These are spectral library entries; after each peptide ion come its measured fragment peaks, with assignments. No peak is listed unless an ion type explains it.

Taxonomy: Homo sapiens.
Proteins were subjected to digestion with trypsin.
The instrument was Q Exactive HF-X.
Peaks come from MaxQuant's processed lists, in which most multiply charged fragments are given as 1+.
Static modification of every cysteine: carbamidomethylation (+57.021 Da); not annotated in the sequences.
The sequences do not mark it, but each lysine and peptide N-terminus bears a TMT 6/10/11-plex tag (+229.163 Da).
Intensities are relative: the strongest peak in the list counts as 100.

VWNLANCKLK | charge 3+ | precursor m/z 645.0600
-----
159.092 [10] [imm W]
230.171 [100] [intact tag]
301.244 [29] [a1]
329.239 [34] [b1]
376.276 [26] [y1]
414.215 [2] [int WNL]
487.324 [2] [a2]
489.361 [13] [y2]
515.319 [9] [b2]
629.362 [19] [b3]
714.452 [5] [a4]
742.447 [10] [b4]
813.483 [7] [b5]
846.619 [6] [y3]
1006.649 [7] [y4]
1120.694 [11] [y5]
1191.731 [15] [y6]
1418.859 [11] [y8]
1444.815 [8] [b8]
-----
Confidence in the match: secure, 99%